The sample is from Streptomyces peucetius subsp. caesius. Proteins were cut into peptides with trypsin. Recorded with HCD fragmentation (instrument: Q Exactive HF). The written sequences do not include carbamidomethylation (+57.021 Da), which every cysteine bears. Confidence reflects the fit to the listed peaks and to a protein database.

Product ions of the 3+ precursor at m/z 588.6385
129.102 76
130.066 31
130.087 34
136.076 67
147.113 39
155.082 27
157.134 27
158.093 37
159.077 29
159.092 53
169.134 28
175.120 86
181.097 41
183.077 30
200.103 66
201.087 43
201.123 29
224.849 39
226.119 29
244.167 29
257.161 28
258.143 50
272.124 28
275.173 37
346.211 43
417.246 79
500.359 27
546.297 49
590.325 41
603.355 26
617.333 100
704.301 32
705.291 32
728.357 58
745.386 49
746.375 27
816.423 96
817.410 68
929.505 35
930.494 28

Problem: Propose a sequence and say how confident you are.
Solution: TGGNYAASLLAQAEAAQK
How sure: near certain

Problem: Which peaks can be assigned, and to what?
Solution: 129.102: y1-H2O+, 130.087: y1-NH3+, 136.076: immonium Y, 147.113: y1+, 159.077: b2+, 183.077: int(AE-H2O), 200.103: int(AQ), 201.087: int(AE), 201.123: int(SL), 257.161: y2-H2O+, 258.143: y2-NH3+, 272.124: int(AEA), 275.173: y2+, 346.211: y3+, 417.246: y4+, 546.297: y5+, 617.333: y6+, 704.301: b8-H2O+, 705.291: b8-NH3+, 728.357: y7-NH3+, 745.386: y7+, 816.423: y8+, 929.505: y9+

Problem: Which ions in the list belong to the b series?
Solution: b2.

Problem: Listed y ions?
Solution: y1, y2, y3, y4, y5, y6, y7, y8 and y9.